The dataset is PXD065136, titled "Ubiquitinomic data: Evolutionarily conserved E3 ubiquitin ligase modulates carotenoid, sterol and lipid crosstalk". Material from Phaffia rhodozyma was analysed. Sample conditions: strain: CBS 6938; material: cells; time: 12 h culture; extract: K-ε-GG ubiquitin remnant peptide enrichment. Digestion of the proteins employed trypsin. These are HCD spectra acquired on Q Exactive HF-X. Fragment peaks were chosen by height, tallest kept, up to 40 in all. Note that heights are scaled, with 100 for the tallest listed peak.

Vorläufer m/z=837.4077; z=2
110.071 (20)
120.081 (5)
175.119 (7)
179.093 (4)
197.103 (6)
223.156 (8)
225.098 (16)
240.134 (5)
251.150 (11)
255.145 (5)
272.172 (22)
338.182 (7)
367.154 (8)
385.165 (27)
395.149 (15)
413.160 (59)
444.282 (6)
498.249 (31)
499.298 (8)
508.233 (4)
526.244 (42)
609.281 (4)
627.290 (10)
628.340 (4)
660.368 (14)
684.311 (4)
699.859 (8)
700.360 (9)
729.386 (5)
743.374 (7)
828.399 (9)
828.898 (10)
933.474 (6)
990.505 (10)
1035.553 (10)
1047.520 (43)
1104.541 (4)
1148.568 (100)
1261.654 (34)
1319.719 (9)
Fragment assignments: 175.12 -> y1, 272.17 -> y2, 499.30 -> y4, 628.34 -> y5, 729.39 -> y6, 933.47 -> y8, 990.51 -> y9, 1047.52 -> y10, 1148.57 -> y11, 1261.65 -> y12, 699.86 -> y13++, 743.37 -> y14++, 413.16 -> b4, 526.24 -> b5, 627.29 -> b6, 684.31 -> b7, 255.15 -> y2-NH3, 395.15 -> b4-H2O, 508.23 -> b5-H2O, 609.28 -> b6-H2O, 385.17 -> a4, 498.25 -> a5, 828.40 -> parent-H2O++, 828.90 -> parent-NH3++, 197.10 -> int(SH-CO), 223.16 -> int(HI-CO), 225.10 -> int(SH), 251.15 -> int(HI), 338.18 -> int(SHI), 110.07 -> imm. H, 120.08 -> imm. F, 700.36 -> y13++ isotope
Candidate: GMSHITGGGFTENIPR, probability 99%
Mods: none
Monoisotopic mass: 1672.7991 Da
Mass error: +1.0 ppm
Source protein: Aminoimidazole ribonucleotide synthetase (A0A0F7SFQ7)
Taxon: Phaffia rhodozyma
Measured neutral mass: 1672.801 Da
Order not fixed by the main ion series: G1-M2, G9-F10, N13-I14